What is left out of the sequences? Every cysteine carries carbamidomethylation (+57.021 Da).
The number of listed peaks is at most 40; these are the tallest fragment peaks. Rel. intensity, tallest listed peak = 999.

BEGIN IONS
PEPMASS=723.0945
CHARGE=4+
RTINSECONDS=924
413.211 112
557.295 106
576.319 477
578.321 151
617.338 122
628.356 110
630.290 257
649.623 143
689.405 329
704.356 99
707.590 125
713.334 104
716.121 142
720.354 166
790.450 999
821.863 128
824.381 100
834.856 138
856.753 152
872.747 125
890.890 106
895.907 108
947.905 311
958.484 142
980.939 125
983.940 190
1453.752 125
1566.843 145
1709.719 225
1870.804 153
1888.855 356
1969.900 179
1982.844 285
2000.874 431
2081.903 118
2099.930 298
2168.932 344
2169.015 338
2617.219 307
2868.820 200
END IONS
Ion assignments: 790.450 [y7] | 576.319 [y5] | 2000.874 [b20] | 1888.855 [y18] | 689.405 [y6] | 2099.930 [b21] | 1982.844 [b20-H2O] | 720.354 [b7] | 2081.903 [b21-H2O] | 557.295 [b6]
What it could be: {"TTAPSVYPLAPVCGDTTGSSVTLGCLVK with a calcium ion in place of two protons (+37.947 Da) (unlocalised)": "40%"}
Measured neutral mass: 2888.349 Da

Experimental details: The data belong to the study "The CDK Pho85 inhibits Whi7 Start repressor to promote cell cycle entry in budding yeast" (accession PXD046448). Origin (species): Saccharomyces cerevisiae. Anti-HA immunoprecipitation of Whi7-HA, SP3 cleanup, trypsin digestion, TiO2 phosphopeptide enrichment, Evosep One LC, timsTOF Flex ddaPASEF positive mode. Recorded for this sample: genotype: wild type. Protease: trypsin.